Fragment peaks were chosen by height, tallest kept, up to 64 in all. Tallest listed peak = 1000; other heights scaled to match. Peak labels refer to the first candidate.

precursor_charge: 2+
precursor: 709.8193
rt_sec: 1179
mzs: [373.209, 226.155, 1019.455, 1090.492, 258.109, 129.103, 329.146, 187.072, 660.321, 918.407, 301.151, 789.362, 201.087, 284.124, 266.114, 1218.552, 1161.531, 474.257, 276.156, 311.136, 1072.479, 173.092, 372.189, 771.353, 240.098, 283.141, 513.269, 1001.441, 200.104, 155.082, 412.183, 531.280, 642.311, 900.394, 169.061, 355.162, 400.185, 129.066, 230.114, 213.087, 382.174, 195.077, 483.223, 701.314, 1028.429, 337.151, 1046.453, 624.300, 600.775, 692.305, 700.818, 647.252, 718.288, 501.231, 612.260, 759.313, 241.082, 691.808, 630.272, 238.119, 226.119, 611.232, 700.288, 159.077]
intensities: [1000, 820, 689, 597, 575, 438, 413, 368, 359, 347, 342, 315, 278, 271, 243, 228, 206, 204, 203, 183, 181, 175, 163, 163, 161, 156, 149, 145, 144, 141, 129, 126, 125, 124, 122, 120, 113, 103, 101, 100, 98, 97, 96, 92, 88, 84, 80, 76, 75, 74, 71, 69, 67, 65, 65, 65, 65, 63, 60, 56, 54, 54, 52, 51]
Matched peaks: 129.066 internal GA, 159.077 internal GT, 169.061 internal EG-H2O, 173.092 a(2), 187.072 internal EG, 200.104 internal GAA, 201.087 b(2), 226.155 internal PK, 230.114 a(3), 240.098 b(3)-H2O, 258.109 b(3), 276.156 y(2), 301.151 a(4), 311.136 b(4)-H2O, 329.146 b(4), 372.189 a(5), 373.209 y(3), 382.174 b(5)-H2O, 400.185 b(5), 474.257 y(4), 483.223 b(6)-H2O, 501.231 b(6), 513.269 y(5)-H2O, 531.280 y(5), 600.775 y(12)-H2O++, 612.260 b(7)-H2O, 630.272 b(7), 642.311 y(6)-H2O, 660.321 y(6), 700.818 p-H2O++, 701.314 p-H2O++ isotope, 759.313 b(8), 771.353 y(7)-H2O, 789.362 y(7), 900.394 y(8)-H2O, 918.407 y(8), 1001.441 y(9)-H2O, 1019.455 y(9), 1072.479 y(10)-H2O, 1090.492 y(10), 1161.531 y(11), 1218.552 y(12)
Assignment: AEGAATEEEGTPKE (prob. 99%)
Modifications: none | Formula: C57H91N15O27 | Calculated monoisotopic mass: 1417.6209 Da | Error: +2.2 ppm | Backbone bonds with an ion: 11 of 13 | Protein: Brain acid soluble protein 1 (BASP1, P80723) | Residues: 26-39 | Organism: Homo sapiens | Termini: one end was not made by the enzyme | Order taken from the database: A1-E2, K13-E14

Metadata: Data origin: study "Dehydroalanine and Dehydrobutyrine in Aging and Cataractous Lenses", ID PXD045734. Sample from Homo sapiens. Sample conditions: material: lens fiber cells; extract: urea-insoluble fraction; lens region: outer nucleus. The peptides result from digestion with trypsin. The spectra come from Q Exactive, and fragmentation was by HCD.